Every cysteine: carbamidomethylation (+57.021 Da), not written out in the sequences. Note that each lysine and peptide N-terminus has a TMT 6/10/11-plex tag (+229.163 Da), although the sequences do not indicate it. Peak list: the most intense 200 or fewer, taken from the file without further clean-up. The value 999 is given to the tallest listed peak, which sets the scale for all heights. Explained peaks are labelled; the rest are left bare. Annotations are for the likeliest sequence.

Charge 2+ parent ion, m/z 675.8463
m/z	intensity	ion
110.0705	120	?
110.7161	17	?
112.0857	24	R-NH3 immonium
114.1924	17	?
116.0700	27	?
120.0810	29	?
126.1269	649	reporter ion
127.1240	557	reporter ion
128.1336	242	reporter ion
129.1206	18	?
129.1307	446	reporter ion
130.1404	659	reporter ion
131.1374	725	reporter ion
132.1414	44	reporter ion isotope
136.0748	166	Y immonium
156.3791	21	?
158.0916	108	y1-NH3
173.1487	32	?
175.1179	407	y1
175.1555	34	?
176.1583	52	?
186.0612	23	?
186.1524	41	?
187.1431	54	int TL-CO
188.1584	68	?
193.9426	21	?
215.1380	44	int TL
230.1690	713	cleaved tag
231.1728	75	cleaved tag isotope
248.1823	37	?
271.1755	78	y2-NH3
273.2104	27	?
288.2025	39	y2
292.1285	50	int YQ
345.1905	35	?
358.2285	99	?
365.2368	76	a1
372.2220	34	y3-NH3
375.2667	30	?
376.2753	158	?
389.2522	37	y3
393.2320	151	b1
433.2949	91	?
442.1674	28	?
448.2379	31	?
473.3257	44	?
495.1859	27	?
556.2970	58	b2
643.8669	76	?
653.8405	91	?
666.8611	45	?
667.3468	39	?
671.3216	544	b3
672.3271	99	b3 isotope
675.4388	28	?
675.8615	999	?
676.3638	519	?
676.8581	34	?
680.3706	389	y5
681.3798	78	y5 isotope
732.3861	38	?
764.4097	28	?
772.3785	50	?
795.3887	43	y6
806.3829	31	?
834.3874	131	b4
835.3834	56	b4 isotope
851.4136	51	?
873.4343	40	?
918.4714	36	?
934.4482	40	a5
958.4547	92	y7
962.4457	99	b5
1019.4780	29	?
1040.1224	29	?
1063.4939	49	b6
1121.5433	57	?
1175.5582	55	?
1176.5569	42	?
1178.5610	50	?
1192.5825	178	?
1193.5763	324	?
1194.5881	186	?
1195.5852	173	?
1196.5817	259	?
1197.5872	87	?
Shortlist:
  YYDYQTLR, 99%
Modifications: only the fixed ones
Molecular formula: C60[13C]4H92N13[15N]O18
Mass error: -2.8 ppm
Bond coverage: 7 of 7
Source protein: FXYD domain-containing ion transport regulator 6 (Fxyd6, Q9D164)
Position in protein: 30-37
Precursor neutral mass: 1349.678 Da
Peptide ends: one end was not made by the enzyme

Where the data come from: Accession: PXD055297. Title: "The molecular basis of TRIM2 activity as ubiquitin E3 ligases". Species in the dataset: Homo sapiens and Mus musculus. Sample details: method: TMT isobaric labelling, high pH reversed-phase fractionation, nanoLC-MS/MS DDA; fraction: fraction 10. Digestion: trypsin. Fragmentation was done with HCD.